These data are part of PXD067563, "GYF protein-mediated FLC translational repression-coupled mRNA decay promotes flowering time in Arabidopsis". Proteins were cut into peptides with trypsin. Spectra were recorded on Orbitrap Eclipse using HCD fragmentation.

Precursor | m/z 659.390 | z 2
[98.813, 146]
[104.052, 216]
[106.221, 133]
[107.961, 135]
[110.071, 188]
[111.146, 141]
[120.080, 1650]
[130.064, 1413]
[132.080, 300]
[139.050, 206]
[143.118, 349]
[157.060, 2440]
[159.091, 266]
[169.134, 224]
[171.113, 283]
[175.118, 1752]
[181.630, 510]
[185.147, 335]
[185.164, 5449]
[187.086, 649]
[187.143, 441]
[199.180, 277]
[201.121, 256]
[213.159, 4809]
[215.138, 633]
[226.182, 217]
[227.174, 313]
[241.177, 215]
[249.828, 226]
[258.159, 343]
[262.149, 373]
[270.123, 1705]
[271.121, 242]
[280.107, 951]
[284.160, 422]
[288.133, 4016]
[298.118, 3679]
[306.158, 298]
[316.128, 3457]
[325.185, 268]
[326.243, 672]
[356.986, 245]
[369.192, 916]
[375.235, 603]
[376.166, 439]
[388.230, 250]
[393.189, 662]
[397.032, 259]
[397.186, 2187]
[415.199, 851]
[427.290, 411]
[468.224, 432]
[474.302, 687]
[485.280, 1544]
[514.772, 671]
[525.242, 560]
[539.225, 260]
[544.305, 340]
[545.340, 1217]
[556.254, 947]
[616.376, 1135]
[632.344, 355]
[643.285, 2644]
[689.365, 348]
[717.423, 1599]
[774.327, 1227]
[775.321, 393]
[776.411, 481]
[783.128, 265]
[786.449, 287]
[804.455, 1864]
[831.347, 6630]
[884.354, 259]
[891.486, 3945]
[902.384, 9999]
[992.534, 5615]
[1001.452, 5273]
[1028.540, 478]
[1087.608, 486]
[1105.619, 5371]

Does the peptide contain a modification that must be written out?
No.

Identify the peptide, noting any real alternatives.
- VILTSSTAAVLSR: 0.99

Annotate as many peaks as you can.
992.534 y10 | 185.164 a2 | 1105.619 y11 | 213.159 b2 | 891.486 y9 | 804.455 y8 | 175.118 y1 | 717.423 y7 | 545.340 y5 | 616.376 y6 | 474.302 y4 | 326.243 b3 | 375.235 y3 | 1087.608 y11-18 | 427.290 b4 | 262.149 y2 | 544.305 y11-18^2+ | 786.449 y8-18

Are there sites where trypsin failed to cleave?
Missed cleavages: none.

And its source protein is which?
NAD-dependent epimerase/dehydratase domain-containing protein (At1g09490, A0A178WBP0), residues 123 to 135 (not unique: other genes encoding it, 1).

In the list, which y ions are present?
y1, y2, y3, y4, y5, y6, y7, y8, y9, y10 and y11.

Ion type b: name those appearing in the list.
b2, b3 and b4.